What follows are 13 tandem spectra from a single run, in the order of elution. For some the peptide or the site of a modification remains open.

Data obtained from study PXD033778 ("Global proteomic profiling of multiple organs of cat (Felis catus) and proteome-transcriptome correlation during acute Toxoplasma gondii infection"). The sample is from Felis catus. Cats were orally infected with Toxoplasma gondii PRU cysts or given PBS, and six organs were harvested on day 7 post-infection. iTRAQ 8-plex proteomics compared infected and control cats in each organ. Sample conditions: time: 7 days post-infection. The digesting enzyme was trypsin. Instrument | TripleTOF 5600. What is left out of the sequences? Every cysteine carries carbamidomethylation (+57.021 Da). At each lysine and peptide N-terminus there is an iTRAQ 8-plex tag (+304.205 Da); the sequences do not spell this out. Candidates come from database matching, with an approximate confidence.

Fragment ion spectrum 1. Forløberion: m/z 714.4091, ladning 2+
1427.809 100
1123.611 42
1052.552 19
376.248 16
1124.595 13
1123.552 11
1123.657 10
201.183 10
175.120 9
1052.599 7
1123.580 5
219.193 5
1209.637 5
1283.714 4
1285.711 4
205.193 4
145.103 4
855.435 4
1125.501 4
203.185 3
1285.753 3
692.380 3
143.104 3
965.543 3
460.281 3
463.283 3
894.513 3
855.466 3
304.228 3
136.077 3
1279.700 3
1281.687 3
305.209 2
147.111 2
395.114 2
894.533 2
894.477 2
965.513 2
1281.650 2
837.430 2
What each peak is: {"y1": 175.120, "y4": 460.281, "y8": 894.513, "y9": 965.543, "b1": 376.248, "b2": 463.283, "b5": 692.380, "b6": 855.466, "b6-H2O": 837.430, "imm(Y)": 136.077}
Sequence: ASAGTYIATLR, highly likely
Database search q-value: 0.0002
Neutral mass: 1426.804 Da

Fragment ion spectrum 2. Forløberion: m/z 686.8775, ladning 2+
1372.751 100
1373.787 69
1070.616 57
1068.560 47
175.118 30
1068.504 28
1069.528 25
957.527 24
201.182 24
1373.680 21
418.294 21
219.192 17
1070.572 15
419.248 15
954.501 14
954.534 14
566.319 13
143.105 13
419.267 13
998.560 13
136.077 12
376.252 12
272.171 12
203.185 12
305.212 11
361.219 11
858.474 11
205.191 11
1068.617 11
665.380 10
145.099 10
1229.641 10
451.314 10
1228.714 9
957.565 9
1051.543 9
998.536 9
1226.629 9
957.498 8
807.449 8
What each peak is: {"y1": 175.118, "y3": 361.219, "y7": 807.449, "y8": 954.501, "b1": 419.248, "b2": 566.319, "b3": 665.380, "prec": 1372.751, "tag ion": 305.212}
Sequence: NFVAFEVSR, highly likely
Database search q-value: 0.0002
Neutral mass: 1371.740 Da

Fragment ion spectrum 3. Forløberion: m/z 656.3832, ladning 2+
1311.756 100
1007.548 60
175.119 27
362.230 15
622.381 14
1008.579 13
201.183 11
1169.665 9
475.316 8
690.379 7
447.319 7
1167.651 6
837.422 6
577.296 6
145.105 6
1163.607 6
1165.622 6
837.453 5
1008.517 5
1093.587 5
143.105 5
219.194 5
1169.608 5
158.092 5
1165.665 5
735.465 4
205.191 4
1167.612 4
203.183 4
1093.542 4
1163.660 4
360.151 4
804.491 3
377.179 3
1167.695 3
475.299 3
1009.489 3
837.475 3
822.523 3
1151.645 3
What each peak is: {"y1": 175.119, "y3": 377.179, "y5": 577.296, "y6": 690.379, "y7": 837.453, "b1": 362.230, "b2": 475.316, "b3": 622.381, "b4": 735.465, "y1-NH3": 158.092, "y3-NH3": 360.151, "b5-H2O": 804.491, "a2": 447.319, "prec": 1311.756}
Sequence: GLFISISDR, almost certain
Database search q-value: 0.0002
Neutral mass: 1310.752 Da

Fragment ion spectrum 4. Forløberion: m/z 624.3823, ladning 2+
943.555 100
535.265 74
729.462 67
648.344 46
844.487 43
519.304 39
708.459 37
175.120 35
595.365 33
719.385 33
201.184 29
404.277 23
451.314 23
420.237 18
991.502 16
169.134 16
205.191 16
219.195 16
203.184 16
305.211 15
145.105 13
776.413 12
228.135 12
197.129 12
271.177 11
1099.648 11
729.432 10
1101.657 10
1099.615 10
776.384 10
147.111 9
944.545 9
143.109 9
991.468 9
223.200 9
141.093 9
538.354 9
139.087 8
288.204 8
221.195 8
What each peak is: {"y1": 175.120, "y2": 288.204, "y6": 729.462, "y7": 844.487, "b1": 404.277, "b2": 519.304, "y2-NH3": 271.177, "b6-NH3": 943.555, "tag ion": 305.211}
Sequence: VDLNTLLR, almost certain
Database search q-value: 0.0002
Neutral mass: 1246.750 Da

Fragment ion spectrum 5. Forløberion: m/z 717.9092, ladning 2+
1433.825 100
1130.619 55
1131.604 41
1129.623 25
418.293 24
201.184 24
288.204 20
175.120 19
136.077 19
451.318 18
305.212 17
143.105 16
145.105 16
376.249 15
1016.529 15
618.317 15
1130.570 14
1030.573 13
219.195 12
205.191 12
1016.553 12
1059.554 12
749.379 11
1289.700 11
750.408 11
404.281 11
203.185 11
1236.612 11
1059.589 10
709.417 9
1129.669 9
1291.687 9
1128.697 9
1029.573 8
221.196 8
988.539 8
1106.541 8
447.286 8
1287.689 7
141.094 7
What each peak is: {"y1": 175.120, "y7": 988.539, "y8": 1059.554, "b1": 376.249, "b2": 447.286, "b4": 709.417, "imm(Y)": 136.077, "tag ion": 305.212}
Sequence: AAYVLFYQR, more likely than not; or AATMAAYK, less likely
More than one sequence is compatible with the scan.
Neutral mass: 1433.804 Da

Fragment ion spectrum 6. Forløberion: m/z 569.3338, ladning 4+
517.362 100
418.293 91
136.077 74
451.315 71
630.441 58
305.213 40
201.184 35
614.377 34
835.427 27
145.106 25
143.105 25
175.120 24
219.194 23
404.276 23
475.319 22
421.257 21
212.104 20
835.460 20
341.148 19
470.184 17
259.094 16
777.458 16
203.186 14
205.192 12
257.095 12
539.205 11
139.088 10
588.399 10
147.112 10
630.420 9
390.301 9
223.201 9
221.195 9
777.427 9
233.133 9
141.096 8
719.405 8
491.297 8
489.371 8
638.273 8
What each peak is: {"y1": 451.315, "y2": 614.377, "b1": 418.293, "b2": 517.362, "b3": 630.441, "a1": 390.301, "a2": 489.371, "internal PNEE": 470.184, "imm(Y)": 136.077, "tag ion": 305.213}
Sequence: IVIPNEESVVIYYK, highly likely
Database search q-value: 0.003
Neutral mass: 2273.306 Da

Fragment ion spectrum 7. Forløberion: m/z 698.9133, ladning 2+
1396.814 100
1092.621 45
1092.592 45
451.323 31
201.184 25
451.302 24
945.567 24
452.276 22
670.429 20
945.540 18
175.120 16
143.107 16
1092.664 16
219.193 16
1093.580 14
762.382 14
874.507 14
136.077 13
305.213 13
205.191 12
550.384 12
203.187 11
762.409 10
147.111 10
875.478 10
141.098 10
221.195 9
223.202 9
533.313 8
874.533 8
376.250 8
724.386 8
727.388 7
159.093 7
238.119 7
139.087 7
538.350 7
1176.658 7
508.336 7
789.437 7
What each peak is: {"y1": 175.120, "y6": 670.429, "y8": 874.507, "y9": 945.540, "b1": 452.276, "b4": 727.388, "prec": 1396.814}
Sequence: FAGFPALITR, highly likely
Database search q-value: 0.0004
Neutral mass: 1395.812 Da

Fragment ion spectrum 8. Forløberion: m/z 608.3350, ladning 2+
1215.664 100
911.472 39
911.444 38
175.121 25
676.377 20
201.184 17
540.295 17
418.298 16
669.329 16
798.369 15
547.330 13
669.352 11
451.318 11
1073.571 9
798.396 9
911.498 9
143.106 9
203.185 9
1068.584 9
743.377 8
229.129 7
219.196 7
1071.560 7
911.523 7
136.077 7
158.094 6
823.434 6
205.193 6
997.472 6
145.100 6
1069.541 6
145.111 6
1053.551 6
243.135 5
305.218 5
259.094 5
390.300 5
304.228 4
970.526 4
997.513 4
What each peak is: {"y1": 175.121, "y4": 540.295, "y5": 669.329, "y6": 798.369, "b1": 418.298, "b2": 547.330, "b3": 676.377, "b4": 823.434, "b5": 970.526, "y1-NH3": 158.094, "y2-NH3": 229.129, "a1": 390.300, "prec": 1215.664}
Sequence: LEEFFAR, almost certain
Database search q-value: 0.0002
Neutral mass: 1214.655 Da

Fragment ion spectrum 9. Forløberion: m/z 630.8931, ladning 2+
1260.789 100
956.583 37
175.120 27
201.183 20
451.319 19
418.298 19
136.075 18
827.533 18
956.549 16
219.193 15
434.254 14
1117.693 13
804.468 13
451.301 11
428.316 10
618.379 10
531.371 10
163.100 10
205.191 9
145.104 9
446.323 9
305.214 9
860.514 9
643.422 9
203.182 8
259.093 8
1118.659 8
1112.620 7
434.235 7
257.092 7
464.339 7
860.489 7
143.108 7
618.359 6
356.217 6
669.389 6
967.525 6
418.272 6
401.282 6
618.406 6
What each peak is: {"y1": 175.120, "y3": 401.282, "y5": 643.422, "y7": 827.533, "b1": 434.254, "b3": 618.379, "b5": 860.514, "prec": 1260.789, "tag ion": 305.214}
Sequence: EALLELLR, highly likely
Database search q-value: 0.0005
Neutral mass: 1259.772 Da

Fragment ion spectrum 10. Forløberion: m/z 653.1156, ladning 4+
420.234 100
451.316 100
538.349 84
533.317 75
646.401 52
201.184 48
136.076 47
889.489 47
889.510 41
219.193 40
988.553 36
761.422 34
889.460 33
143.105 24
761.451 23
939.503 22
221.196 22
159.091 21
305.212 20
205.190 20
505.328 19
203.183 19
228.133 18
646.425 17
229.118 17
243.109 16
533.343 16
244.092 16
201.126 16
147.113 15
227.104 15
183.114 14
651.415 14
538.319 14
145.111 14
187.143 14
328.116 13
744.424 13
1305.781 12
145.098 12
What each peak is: {"y1": 451.316, "y2": 538.349, "b1": 420.234, "b2": 533.317, "b3": 646.401, "b4": 761.422, "b5": 889.489, "b6": 988.553, "a2": 505.328, "internal QV": 228.133, "internal QN": 243.109, "internal DQ": 244.092, "tag ion": 305.212}
Sequence: DLLDQVQNLSLNAETLSK, highly likely
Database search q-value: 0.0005
Neutral mass: 2608.433 Da

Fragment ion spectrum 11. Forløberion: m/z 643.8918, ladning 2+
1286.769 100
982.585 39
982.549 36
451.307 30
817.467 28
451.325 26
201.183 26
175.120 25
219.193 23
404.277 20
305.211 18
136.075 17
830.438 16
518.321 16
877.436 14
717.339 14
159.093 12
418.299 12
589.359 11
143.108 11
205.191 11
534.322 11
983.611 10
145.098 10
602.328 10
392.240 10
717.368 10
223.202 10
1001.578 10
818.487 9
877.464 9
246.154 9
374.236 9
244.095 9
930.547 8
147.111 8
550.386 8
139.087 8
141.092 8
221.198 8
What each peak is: {"y1": 175.120, "b1": 392.240, "prec": 1286.769, "tag ion": 305.211}
Sequence: SVFLTFLR, highly likely
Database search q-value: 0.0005
Neutral mass: 1285.769 Da

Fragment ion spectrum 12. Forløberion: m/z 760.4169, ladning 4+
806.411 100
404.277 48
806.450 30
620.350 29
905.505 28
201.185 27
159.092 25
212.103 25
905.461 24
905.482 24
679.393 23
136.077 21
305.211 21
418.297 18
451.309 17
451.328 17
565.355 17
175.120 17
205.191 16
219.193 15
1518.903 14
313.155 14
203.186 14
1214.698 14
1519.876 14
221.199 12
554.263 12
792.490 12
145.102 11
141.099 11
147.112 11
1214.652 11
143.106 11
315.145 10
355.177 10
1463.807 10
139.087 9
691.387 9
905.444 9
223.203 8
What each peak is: {"y1": 451.309, "y2": 565.355, "y3": 679.393, "y4": 792.490, "b1": 404.277, "b3": 620.350, "b4": 691.387, "b5": 806.411, "b6": 905.482, "internal PN": 212.103, "imm(Y)": 136.077, "imm(W)": 159.092, "tag ion": 305.211}
Sequence: VTDADVPNTPAWQAVYTILNNK, highly likely
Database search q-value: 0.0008
Neutral mass: 3037.638 Da

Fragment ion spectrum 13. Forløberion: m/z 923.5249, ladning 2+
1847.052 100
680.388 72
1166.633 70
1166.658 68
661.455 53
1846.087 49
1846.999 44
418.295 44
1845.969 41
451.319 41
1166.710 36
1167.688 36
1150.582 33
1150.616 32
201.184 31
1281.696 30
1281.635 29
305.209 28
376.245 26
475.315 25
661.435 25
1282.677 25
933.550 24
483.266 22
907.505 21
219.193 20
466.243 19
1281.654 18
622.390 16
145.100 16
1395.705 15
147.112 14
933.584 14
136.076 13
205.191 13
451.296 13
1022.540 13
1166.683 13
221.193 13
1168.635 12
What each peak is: {"y5": 483.266, "y11": 1166.658, "y12": 1281.696, "b1": 418.295, "b3": 680.388, "y5-NH3": 466.243}
Sequence: LFDPINLVFPPGGR, highly likely
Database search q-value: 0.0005
Neutral mass: 1845.035 Da